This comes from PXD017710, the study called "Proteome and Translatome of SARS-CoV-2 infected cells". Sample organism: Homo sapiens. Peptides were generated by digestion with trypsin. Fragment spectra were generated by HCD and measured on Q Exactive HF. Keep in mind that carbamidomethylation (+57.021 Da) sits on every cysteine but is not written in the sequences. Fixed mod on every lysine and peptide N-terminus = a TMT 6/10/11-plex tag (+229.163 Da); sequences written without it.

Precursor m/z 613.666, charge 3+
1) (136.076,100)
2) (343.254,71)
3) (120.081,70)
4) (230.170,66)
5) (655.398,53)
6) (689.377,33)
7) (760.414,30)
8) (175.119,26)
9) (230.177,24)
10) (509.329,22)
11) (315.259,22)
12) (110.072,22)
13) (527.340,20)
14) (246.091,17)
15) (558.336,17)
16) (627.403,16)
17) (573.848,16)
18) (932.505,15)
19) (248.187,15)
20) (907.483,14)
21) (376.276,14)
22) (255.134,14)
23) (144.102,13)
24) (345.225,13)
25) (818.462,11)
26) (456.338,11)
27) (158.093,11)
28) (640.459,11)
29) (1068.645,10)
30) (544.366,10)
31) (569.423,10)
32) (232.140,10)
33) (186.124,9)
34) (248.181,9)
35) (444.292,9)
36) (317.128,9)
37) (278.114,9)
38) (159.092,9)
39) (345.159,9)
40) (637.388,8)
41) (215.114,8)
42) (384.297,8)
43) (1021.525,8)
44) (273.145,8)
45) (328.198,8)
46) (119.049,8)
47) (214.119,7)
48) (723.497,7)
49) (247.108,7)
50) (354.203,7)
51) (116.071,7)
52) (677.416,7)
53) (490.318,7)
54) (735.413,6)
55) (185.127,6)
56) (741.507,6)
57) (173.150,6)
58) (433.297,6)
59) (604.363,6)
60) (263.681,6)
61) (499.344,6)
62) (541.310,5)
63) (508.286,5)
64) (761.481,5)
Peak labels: Y immonium 136.076 | b1 343.254 | F immonium 120.081 | tag ion 230.170 | b4 655.398 | y6 689.377 | y7 760.414 | y1 175.119 | b3-H2O 509.329 | a1 315.259 | b3 527.340 | internal MN 246.091 | y5 558.336 | a4 627.403 | b6 932.505 | y8 907.483 | y3 345.225 | b5 818.462 | y1-NH3 158.093 | y2 232.140 | internal NV-CO 186.124 | y4 444.292 | internal AMN 317.128 | internal YN 278.114 | internal MNV 345.159 | b4-H2O 637.388 | y2-NH3 215.114 | y9 1021.525 | y3-NH3 328.198 | internal NV 214.119 | a3 499.344 | y5-NH3 541.310
Peptide call: LPSQYNFAMNVLGR [very strong]
PTMs: only the fixed ones | Bonds covered: 12 of 13 | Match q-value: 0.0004 | Residues the ladder does not order: P2-S3